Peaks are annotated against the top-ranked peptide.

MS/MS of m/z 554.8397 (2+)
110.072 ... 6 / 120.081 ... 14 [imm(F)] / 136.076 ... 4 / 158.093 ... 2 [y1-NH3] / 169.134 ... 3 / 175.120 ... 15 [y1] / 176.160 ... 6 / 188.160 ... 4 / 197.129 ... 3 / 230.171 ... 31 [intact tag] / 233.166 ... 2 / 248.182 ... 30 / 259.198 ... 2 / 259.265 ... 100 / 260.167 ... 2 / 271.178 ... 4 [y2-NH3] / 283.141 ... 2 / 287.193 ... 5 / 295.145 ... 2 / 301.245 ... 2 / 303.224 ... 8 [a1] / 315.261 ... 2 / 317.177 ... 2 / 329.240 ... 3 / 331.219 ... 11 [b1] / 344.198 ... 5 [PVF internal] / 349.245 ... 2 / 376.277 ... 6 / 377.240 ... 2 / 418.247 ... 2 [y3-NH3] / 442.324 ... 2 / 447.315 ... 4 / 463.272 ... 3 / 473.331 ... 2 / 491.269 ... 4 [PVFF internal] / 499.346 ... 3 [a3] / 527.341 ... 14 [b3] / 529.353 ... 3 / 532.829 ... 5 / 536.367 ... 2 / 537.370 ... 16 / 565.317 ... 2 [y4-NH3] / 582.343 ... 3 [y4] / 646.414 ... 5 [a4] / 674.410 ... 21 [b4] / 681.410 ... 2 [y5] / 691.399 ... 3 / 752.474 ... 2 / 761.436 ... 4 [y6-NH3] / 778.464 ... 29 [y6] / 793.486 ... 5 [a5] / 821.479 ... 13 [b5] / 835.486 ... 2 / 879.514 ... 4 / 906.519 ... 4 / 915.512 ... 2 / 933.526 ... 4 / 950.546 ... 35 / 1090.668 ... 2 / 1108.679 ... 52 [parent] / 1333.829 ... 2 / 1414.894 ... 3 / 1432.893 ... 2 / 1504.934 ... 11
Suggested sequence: (tmt)-TPVFFIR - 0.99
Calculated mass: 1107.6644 Da
Bonds covered: 6 of 6
From protein: Vegetative catalase (katA, P26901)
Residues: 129-135
Neutral mass: 1107.665 Da
Order not fixed by the main ion series: none

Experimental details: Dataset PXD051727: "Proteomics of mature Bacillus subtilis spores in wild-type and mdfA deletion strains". The sample was taken from Bacillus subtilis PY79. Recorded for this sample: strain: PY79; material: mature spores; extract: high pH reversed-phase peptide fraction; fraction: 8. The peptides result from digestion with trypsin. What were the spectra measured on? Orbitrap Fusion.